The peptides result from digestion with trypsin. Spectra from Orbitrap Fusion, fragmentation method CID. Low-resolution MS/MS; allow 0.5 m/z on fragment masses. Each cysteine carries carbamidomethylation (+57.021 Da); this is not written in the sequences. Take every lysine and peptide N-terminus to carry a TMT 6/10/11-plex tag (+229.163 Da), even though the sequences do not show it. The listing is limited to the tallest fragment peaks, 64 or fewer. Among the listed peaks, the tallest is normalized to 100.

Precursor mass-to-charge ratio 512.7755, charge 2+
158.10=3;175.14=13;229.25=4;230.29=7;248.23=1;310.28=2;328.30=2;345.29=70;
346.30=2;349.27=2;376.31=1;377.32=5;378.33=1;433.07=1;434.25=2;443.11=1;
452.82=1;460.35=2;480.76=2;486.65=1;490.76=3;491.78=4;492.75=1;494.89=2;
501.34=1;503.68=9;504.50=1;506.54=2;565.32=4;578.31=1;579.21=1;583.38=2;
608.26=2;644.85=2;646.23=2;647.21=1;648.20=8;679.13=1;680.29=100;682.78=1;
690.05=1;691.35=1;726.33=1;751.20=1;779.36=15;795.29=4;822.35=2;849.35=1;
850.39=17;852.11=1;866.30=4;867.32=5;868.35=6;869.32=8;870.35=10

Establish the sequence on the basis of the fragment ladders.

Precursor at m/z 512.7755 and 2+, hence neutral mass 1023.536 Da.

y series read C-terminus first; origin at water plus a proton (19.018):
y1 175.14: +156.12 = R
y3 345.29: +170.15 = possibly A + V, or G + L/I
y(n) 648.20: +302.91 = possibly F + R, or M(+15.99) + R
From the final y ion to the whole peptide (MH+): 376.34 = F with the terminal +229.16

Beginning at a proton (1.007), read the b ions from the N-terminus:
b1 377.32: +376.31 = F with the terminal +229.16
b2 434.25: +56.93 = G
b3 565.32: +131.07 = M
b4 680.29: +114.97 = D
b5 779.36: +99.07 = V
b6 850.39: +71.03 = A
Between the last b ion and the whole peptide (MH+ - H2O): 156.14 = R

The spectrum matches FGMDVAR, whose calculated mass is 1023.537 Da.

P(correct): 99%
Ions assigned:
158.10 → y1-17
175.14 → y1
229.25 → y2-17
328.30 → y3-17
345.29 → y3
349.27 → a1
377.32 → b1
378.33 → b1 13C
434.25 → b2
503.68 → precursor-18(2+)
565.32 → b3
648.20 → y6
680.29 → b4
779.36 → b5
850.39 → b6